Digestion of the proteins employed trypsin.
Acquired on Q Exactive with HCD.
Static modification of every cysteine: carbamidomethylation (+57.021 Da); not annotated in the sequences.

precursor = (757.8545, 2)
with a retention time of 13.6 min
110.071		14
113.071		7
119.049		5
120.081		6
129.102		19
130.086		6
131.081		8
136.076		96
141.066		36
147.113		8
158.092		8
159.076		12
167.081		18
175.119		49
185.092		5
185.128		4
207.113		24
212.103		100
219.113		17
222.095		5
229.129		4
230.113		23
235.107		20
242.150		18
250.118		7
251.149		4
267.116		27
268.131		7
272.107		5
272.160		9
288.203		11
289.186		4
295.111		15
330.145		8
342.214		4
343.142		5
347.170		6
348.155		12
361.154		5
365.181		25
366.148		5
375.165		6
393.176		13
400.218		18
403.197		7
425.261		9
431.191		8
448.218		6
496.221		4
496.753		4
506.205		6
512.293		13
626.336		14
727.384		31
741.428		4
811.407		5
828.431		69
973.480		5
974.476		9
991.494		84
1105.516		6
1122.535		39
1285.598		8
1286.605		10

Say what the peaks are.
[(175.119, "y1 +R"), (288.203, "y2 +L"), (425.261, "y3 +H"), (512.293, "y4 +S"), (626.336, "y5 +N"), (727.384, "y6 +T"), (828.431, "y7 +T"), (991.494, "y8 +Y"), (1122.535, "y9 +M"), (1285.598, "y10 +Y"), (159.076, "b2 +GT"), (230.113, "b3 +A"), (393.176, "b4 +Y"), (158.092, "y1-17"), (811.407, "y7-17"), (973.480, "y8-18"), (974.476, "y8-17"), (1105.516, "y9-17"), (141.066, "b2-18"), (212.103, "b3-18"), (375.165, "b4-18"), (506.205, "b5-18"), (131.081, "a2"), (365.181, "a4"), (207.113, "int AY-28"), (235.107, "int AY"), (251.149, "int HL"), (267.116, "int YM-28"), (295.111, "int YM"), (366.148, "int AYM"), (110.071, "imm. H"), (136.076, "imm. Y"), (1286.605, "y10 13C")]

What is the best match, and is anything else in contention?
GTAYMYTTNSHLR
Confidence: near certain, 99%

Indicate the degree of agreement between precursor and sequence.
The mass error is -2.6 ppm, as the calculated m/z is 757.8565.

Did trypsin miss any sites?
Zero missed sites.